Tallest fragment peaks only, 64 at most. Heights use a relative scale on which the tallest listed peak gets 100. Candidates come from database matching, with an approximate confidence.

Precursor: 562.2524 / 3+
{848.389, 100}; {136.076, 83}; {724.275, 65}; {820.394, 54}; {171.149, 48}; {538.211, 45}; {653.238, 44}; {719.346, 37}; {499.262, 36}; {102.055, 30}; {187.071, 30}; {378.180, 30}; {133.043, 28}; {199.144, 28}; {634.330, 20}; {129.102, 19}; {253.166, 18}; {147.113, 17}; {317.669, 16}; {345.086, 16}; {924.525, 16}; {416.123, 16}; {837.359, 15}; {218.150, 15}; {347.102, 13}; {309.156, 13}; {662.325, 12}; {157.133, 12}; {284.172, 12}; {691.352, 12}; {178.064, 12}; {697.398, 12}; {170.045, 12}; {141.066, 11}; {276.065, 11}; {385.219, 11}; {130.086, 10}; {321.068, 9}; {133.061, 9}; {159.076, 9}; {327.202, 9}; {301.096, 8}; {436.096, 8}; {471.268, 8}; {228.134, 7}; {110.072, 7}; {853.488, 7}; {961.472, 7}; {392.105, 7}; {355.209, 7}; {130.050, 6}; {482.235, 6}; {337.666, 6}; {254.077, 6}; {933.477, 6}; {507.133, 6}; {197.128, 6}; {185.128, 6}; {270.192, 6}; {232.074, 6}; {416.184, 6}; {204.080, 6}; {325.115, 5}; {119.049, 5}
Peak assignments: 147.113: y1 +K | 218.150: y2 +A | 378.180: y3 +C[+57.0215] | 538.211: y4 +C[+57.0215] | 653.238: y5 +D | 724.275: y6 +A | 837.359: y7 +L | 270.192: b2 +LR | 385.219: b3 +D | 499.262: b4 +N | 662.325: b5 +Y | 719.346: b6 +G | 848.389: b7 +E | 961.472: b8 +L | 129.102: y1-H2O | 130.086: y1-NH3 | 253.166: b2-NH3 | 482.235: b4-NH3 | 416.184: b7-NH3 2+ | 471.268: a4 | 634.330: a5 | 691.352: a6 | 820.394: a7 | 933.477: a8 | 157.133: internal LA-CO | 159.076: internal GE-CO | 185.128: internal LA | 187.071: internal GE | 204.080: internal C[+57.0215]A-CO | 232.074: internal C[+57.0215]A | 276.065: internal DC[+57.0215] | 321.068: internal C[+57.0215]C[+57.0215] | 347.102: internal ADC[+57.0215] | 392.105: internal C[+57.0215]C[+57.0215]A | 436.096: internal DC[+57.0215]C[+57.0215] | 507.133: internal ADC[+57.0215]C[+57.0215] | 102.055: imm(E) | 133.043: imm(C(cam)) | 136.076: imm(Y)
Proposed peptides:
* LRDNYGELADC[+57.0215]C[+57.0215]AK [0.99]
Formula: C68H109N21O25S2
Monoisotopic mass: 1683.7345 Da
Matched intensity: 74%
Bond coverage: 12 of 13
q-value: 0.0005
Protein's organism: Rattus norvegicus
Precursor neutral mass: 1683.735 Da

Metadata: Material from Rattus norvegicus was analysed. Experimental condition: method: nanoLC-MS/MS, data-dependent acquisition, label-free. For digestion, trypsin was used.